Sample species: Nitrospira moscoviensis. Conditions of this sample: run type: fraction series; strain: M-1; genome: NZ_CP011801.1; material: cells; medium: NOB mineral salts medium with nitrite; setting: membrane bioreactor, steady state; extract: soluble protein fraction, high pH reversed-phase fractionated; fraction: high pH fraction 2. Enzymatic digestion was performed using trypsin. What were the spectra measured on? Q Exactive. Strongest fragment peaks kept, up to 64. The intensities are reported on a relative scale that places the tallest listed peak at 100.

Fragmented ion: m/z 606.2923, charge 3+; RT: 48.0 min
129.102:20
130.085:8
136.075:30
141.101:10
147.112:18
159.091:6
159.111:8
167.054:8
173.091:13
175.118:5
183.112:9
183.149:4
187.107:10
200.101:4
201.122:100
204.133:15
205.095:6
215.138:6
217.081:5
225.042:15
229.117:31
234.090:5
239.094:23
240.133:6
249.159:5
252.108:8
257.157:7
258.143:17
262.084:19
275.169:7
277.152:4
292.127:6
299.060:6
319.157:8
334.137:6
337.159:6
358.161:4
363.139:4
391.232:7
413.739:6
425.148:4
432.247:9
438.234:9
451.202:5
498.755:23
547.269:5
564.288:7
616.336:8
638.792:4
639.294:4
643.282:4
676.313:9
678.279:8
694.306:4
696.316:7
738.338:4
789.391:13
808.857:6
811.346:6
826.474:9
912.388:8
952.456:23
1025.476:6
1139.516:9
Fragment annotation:
y1-H2O	129.102
y1-NH3	130.085
Y immonium	136.075
y1	147.112
a2	201.122
b2	229.117
y2-NH3	258.143
y2	275.169
internal AQH	337.159
y3	438.234
internal AQHN	451.202
y10^2	638.792
y10^2 iso1	639.294
y11-NH3^2	694.306
y5	696.316
y12^2	738.338
y6	811.346
y7	912.388
y8	1025.476
y9	1139.516
Likeliest peptide: DLIAQHNLTDEEYQK
Conf.: very high
Modifications: none
Intensity explained: 45%
Backbone bonds with an ion: 11 of 14
From protein: Phosphoribosylformylglycinamidine synthase subunit PurL (purL, A0A0K2G9U4)
Taxon: Nitrospira moscoviensis
Neutral mass: 1815.855 Da
Order taken from the database: D1-L2, A4-Q5